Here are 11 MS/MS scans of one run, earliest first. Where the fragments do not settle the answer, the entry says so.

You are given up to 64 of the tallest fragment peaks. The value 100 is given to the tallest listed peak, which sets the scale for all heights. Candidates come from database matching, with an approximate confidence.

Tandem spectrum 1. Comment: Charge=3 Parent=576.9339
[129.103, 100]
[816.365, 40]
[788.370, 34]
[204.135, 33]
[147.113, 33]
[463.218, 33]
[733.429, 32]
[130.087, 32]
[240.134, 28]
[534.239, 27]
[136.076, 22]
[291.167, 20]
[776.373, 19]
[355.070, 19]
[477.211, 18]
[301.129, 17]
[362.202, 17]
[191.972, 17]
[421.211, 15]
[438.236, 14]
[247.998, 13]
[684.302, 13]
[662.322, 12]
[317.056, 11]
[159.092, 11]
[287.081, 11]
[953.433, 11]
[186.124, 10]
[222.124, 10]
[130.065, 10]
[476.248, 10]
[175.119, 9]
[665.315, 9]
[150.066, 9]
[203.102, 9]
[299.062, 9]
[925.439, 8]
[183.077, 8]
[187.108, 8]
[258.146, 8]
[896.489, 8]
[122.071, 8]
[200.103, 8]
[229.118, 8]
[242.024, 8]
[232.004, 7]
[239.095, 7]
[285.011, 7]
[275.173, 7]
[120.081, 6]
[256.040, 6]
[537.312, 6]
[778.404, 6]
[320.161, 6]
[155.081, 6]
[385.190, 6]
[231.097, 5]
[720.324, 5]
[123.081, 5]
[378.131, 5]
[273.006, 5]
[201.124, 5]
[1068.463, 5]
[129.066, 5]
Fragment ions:
y1 147.113
y2 204.135
y3 291.167
y4 362.202
y5 476.248
y6 662.322
y7 776.373
b2 129.066
b8 816.365
b9 953.433
b9++ 477.211
b10++ 534.239
b12++ 684.302
y1-H2O 129.103
y1-NH3 130.087
y2-H2O 186.124
y2-NH3 187.108
a8 788.370
imm(F) 120.081
imm(W) 159.092
Plausible peptides:
1. GATERD(-18.01)GFHNWNASGK | uncertain, 60%
2. GATE(-18.01)RDGFHNWNASGK | outside chance, 15%
3. GAT(-18.01)ERDGFHNWNASGK | outside chance, 10%
Too few site-determining ions to place the modification firmly.

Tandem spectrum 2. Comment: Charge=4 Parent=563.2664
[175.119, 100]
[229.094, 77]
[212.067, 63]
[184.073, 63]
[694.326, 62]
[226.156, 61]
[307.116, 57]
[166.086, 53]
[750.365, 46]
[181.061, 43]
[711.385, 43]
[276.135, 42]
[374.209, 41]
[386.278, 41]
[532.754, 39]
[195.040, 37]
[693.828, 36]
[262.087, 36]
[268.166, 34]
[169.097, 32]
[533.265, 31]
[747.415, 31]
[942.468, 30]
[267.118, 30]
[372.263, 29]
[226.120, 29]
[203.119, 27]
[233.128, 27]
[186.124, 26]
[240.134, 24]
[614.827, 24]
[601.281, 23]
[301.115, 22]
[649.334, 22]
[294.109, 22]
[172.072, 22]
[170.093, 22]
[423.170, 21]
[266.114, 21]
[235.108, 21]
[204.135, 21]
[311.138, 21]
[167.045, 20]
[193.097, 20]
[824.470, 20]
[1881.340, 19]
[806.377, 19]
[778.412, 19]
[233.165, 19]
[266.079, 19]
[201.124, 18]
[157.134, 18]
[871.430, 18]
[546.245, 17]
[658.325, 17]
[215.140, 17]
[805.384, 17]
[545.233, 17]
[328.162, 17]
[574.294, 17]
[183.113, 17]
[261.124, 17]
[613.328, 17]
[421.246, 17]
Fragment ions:
y1 175.119
y6 747.415
y6++ 374.209
y9++ 532.754
y10++ 601.281
y12++ 693.828
y13++ 750.365
b2 229.094
b3 328.162
y14-H2O++ 805.384
b2-NH3 212.067
b3-NH3 311.138
int. M(+15.99)FQ 423.170
y12++ 13C 694.326
Plausible peptides:
1. NNVM(+15.99)FQIANHSDDSTVRER with an M+1 precursor | probable, 90%

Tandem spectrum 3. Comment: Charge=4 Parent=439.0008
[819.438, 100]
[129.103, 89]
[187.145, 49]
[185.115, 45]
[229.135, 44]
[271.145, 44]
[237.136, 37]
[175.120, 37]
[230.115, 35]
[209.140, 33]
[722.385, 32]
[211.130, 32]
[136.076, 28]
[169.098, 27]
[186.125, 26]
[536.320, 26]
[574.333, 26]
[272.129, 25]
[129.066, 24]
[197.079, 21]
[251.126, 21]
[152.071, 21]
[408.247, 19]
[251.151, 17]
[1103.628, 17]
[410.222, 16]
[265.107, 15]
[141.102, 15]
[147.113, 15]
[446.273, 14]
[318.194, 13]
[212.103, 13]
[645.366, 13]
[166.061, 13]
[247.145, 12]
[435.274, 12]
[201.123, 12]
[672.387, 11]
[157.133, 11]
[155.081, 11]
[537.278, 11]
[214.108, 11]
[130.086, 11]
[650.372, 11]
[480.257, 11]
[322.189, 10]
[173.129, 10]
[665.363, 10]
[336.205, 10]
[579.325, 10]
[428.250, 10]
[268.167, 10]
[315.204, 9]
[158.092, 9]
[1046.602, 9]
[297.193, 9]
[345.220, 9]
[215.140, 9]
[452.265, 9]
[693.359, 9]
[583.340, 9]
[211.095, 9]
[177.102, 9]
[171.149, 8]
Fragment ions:
y1 175.120
y2 322.189
y3 435.274
y4 536.320
y5 665.363
y6 722.385
y7 819.438
y7++ 410.222
y9 1103.628
b2 129.066
y1-NH3 158.092
int. GAT-H2O 212.103
int. GAT 230.115
int. HVV 336.205
Plausible peptides:
1. AGATIHVVK(+57.02)PGETLFR | outside chance, 35%
2. AGATIH(+57.02)VVKPGETLFR | outside chance, 30%
3. (+57.02)-AGATIHVVKPGETLFR | outside chance, 10%
Too few site-determining ions to place the modification firmly.

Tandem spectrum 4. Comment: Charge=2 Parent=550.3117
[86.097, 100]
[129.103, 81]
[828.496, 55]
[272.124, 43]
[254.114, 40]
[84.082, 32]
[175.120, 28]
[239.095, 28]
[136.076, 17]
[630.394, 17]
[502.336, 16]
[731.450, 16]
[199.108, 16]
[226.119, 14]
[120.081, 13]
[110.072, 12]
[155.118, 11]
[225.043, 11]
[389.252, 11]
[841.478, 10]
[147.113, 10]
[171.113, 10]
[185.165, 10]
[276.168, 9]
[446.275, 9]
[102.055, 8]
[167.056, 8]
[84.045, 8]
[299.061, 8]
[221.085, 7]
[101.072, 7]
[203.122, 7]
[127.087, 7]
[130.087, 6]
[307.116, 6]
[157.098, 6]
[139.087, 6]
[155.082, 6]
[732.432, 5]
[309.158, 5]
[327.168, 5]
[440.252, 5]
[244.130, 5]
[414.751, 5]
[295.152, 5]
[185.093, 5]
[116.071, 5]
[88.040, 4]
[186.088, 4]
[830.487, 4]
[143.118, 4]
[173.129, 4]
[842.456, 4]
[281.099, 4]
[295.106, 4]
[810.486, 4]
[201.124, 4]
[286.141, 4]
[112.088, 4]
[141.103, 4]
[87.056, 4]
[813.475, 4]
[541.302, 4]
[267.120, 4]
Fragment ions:
y1 175.120
y2 276.168
y3 389.252
y4 502.336
y5 630.394
y6 731.450
y7 828.496
y7++ 414.751
b1 157.098
b2 272.124
y7-H2O 810.486
b2-H2O 254.114
a1 129.103
a2 244.130
prec-H2O++ 541.302
int. PT-CO 171.113
int. PT 199.108
int. PTQ-H2O 309.158
int. PTQ 327.168
int. PTQL 440.252
imm(Q-NH3) 84.045
imm(K-NH3) 84.082
imm(L/I) 86.097
imm(D) 88.040
imm(Q) 101.072
imm(R-NH3) 112.088
Plausible peptides:
1. (+27.99)-KDPTQLLTR | favoured, 70%
2. K(+27.99)DPTQLLTR | outside chance, 10%
Too few site-determining ions to place the modification firmly.

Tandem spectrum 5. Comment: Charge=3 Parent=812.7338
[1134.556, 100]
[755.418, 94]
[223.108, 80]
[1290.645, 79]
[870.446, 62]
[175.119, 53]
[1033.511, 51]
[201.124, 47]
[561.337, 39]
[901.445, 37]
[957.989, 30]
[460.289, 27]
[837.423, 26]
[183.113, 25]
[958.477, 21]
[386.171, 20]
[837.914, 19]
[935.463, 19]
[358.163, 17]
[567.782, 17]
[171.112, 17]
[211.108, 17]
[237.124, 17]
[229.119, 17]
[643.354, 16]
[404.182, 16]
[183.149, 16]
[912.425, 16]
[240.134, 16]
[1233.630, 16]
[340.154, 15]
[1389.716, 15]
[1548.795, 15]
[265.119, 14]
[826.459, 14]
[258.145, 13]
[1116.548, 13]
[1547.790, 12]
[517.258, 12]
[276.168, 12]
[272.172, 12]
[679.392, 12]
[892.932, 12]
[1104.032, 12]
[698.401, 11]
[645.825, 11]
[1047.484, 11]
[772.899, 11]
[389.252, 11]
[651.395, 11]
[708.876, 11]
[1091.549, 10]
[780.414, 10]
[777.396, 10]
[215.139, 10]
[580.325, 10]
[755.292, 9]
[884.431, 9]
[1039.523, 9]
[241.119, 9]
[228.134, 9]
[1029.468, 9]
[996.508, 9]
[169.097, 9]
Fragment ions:
y1 175.119
y13++ 708.876
y14++ 772.899
y15++ 837.423
y16++ 901.445
y17++ 957.989
y18++ 1039.523
y19++ 1104.032
b2 229.119
b3 358.163
y16-NH3++ 892.932
b2-H2O 211.108
b3-H2O 340.154
a2 201.124
int. QEQ 386.171
Plausible peptides:
1. EVEYLQEQNSQLREAAAATER with an M+1 precursor | probable, 90%

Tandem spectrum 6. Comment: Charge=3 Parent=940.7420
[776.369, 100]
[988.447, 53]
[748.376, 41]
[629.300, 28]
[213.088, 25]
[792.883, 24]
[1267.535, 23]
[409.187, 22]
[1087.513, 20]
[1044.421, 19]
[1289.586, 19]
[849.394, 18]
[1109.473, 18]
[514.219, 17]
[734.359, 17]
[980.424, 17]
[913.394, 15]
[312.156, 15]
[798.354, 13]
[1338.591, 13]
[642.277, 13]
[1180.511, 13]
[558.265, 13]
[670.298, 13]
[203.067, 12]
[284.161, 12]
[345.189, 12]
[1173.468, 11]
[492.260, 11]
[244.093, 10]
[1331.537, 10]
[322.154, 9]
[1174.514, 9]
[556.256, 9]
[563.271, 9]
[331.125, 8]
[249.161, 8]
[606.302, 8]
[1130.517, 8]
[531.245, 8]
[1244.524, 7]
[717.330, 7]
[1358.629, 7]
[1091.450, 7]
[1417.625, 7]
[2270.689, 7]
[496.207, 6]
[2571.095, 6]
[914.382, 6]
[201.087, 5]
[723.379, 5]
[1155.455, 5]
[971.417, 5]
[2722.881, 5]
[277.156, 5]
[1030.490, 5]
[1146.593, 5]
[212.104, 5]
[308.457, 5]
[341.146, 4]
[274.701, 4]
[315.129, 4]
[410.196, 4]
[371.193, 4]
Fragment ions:
y2 322.154
y3 409.187
y4 556.256
y5 670.298
y6 798.354
y7 913.394
y8 1044.421
y9 1173.468
y11 1331.537
b5 558.265
b6 629.300
b7 776.369
b9 988.447
b10 1087.513
b12 1289.586
b13 1417.625
y3-CH4SO 345.189
y4-CH4SO 492.260
y5-CH4SO 606.302
y6-CH4SO 734.359
y8-CH4SO 980.424
y9-CH4SO 1109.473
y9-H2O 1155.455
y10-CH4SO 1180.511
y11-CH4SO 1267.535
b9-NH3 971.417
a7 748.376
int. EA 201.087
int. SD 203.067
int. PD 213.088
int. DQ 244.093
int. PDV 312.156
int. GQE 315.129
int. SDQ 331.125
int. PDVSDQ 642.277
Plausible peptides:
1. RSGQEAFPDVSDQASAEMDQNFSM(+15.99)R with an M+1 precursor | secure, 99%

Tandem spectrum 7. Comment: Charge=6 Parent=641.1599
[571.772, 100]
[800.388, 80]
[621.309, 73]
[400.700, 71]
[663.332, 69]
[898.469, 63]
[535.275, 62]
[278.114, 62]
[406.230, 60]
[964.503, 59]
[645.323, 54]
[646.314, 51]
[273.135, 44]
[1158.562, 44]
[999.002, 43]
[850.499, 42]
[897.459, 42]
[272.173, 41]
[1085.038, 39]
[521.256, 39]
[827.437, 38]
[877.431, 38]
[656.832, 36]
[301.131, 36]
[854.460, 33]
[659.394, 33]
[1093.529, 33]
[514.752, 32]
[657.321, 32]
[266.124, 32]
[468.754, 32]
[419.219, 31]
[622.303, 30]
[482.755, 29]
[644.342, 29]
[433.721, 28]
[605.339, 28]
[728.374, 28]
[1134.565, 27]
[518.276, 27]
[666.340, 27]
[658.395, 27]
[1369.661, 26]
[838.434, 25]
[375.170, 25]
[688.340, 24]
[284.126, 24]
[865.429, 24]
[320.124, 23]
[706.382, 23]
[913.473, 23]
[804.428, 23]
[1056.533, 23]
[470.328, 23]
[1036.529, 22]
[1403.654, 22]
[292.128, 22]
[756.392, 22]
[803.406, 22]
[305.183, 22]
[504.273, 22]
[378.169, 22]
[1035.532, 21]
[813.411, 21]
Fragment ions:
y3 305.183
y4 406.230
y5 535.275
y6 663.332
y7 800.388
y7++ 400.700
y8 913.473
y18++ 999.002
y18+++ 666.340
y19++ 1056.533
y20++ 1085.038
y21++ 1158.562
y6-H2O 645.323
y6-NH3 646.314
b15-H2O++ 827.437
int. AGY 292.128
int. FGD 320.124
Plausible peptides:
1. VAVTGGIRQDHYNIFGDATTYRVTAGYLHQETGTK with an M+2 precursor | favoured, 65%
2. VAVTGGIRQDHYN(+0.98)IFGDATTYRVTAGYLHQETGTK with an M+1 precursor | outside chance, 20%
3. VAVTGGIRQ(+0.98)DHYNIFGDATTYRVTAGYLHQETGTK with an M+1 precursor | outside chance, 5%
The extra dalton could be deamidation or an isotope peak.

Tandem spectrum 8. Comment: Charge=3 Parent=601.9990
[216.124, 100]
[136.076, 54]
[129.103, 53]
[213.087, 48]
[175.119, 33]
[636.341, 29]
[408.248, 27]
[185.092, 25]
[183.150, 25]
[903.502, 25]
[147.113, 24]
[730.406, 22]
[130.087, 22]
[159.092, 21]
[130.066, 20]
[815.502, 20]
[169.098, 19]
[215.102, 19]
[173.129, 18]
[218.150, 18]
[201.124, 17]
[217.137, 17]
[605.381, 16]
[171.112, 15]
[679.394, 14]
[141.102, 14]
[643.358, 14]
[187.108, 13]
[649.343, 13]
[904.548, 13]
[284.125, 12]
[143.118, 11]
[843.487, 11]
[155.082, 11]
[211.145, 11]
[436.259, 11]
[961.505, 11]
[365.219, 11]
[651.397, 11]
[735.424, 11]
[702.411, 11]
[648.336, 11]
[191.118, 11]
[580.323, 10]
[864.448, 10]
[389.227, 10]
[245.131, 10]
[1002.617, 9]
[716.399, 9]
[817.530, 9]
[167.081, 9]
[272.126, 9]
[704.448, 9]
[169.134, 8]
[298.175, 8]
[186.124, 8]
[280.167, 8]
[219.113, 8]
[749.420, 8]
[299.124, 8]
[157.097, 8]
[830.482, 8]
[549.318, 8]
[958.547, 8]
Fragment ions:
y1 147.113
y2 218.150
y3 365.219
y4 436.259
y6 636.341
y7 749.420
y8 864.448
y9 961.505
b1 157.097
b2++ 136.076
b6 730.406
b7 843.487
y1-NH3 130.087
y2-NH3 201.124
a1 129.103
a6 702.411
int. AEA 272.126
Plausible peptides:
1. (+27.99)-KNRVGFLPDIAEAFAK | uncertain, 55%
2. K(+27.99)NRVGFLPDIAEAFAK | outside chance, 15%
Too few site-determining ions to place the modification firmly.

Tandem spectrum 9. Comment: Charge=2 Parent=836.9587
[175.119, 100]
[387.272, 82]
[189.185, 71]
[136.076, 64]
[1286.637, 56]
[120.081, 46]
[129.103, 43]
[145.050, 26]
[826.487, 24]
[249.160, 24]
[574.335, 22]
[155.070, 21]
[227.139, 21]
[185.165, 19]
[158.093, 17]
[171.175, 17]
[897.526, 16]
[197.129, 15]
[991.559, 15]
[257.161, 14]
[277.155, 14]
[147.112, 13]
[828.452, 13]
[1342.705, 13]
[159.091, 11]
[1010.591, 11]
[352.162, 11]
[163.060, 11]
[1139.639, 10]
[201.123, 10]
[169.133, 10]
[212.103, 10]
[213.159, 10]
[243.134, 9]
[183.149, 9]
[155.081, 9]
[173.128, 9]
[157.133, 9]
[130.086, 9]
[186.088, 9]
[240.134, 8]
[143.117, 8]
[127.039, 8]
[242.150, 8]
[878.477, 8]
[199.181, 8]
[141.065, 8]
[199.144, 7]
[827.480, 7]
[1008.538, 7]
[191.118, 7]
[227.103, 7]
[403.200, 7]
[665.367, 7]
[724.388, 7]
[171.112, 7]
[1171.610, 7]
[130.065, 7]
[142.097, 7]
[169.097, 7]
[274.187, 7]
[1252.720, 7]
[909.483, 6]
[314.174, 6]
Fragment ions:
y1 175.119
y2 274.187
y3 387.272
y5 665.367
y7 878.477
y8 991.559
y9++ 574.335
b2 227.139
b3 314.174
b8 909.483
b9 1008.538
b10 1171.610
b11 1286.637
y1-NH3 158.093
y2-NH3 257.161
y11-NH3 1342.705
a2 199.144
prec-NH3++ 828.452
int. IV-CO 185.165
int. IV 213.159
imm(Y) 136.076
Plausible peptides:
1. (+27.99)-VVSPDRLNVYDIVR | probable, 85%

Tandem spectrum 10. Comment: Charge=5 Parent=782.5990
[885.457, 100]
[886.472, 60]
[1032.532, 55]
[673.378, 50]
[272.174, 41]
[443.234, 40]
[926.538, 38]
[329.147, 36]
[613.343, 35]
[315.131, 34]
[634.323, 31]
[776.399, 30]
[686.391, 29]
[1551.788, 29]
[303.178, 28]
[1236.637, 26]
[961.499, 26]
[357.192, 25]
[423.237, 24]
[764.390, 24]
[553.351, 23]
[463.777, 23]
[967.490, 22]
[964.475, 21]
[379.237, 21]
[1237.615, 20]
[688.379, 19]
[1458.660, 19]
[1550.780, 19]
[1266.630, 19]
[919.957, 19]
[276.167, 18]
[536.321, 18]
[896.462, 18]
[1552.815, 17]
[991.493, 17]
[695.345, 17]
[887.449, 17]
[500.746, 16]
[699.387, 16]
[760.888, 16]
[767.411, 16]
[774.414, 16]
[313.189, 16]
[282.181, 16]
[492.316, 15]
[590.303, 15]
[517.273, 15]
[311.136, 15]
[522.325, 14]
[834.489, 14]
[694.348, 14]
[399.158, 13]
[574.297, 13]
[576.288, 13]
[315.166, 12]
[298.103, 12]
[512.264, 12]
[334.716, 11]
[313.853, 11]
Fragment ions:
y2 276.167
y3 423.237
y4 536.321
y5 673.378
y7 885.457
y7++ 443.234
y8 1032.532
y9++ 590.303
y10 1236.637
b3 357.192
b8 961.499
Plausible peptides:
1. VAWLSFKEIGVM(+15.99)PEHPGPPPENNQGFFPDHLFTR with an M+2 precursor | favoured, 75%
2. VAWLSFKEIGVM(+15.99)PEHPGPPPEN(+0.98)NQGFFPDHLFTR with an M+1 precursor | outside chance, 5%
3. VAWLSFKEIGVM(+15.99)PEHPGPPPENN(+0.98)QGFFPDHLFTR with an M+1 precursor | outside chance, 5%
The extra dalton could be deamidation or an isotope peak.

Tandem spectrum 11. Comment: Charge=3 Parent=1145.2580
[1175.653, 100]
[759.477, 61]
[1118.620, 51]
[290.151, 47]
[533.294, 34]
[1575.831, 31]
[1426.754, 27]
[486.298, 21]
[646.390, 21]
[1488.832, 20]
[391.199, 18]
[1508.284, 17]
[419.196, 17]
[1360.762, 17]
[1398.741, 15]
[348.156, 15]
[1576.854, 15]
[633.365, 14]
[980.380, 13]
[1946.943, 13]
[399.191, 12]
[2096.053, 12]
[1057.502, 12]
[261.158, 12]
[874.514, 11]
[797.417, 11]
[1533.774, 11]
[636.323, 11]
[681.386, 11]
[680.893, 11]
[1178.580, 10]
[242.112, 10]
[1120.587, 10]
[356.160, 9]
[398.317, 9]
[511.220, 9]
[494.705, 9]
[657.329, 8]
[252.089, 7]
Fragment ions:
y6 646.390
y7 759.477
y8 874.514
y10 1118.620
y11 1175.653
y12 1360.762
y12++ 680.893
y14 1488.832
y15 1575.831
y27++ 1426.754
y28++ 1508.284
b3 290.151
b4 419.196
a4 391.199
int. FAE 348.156
int. FAEY 511.220
Plausible peptides:
1. AFAEYGSFTTLRESAQVSGAK(+57.02)GPFDLSASLLR | uncertain, 40%

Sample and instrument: Sampled organism(s): Nitrospira moscoviensis. The sample: strain: M-1; genome: NZ_CP011801.1; material: cells; medium: NOB mineral salts medium with nitrite; setting: membrane bioreactor, steady state; extract: membrane protein fraction (DDM solubilised). Digestion protease: trypsin. Instrument used: Q Exactive.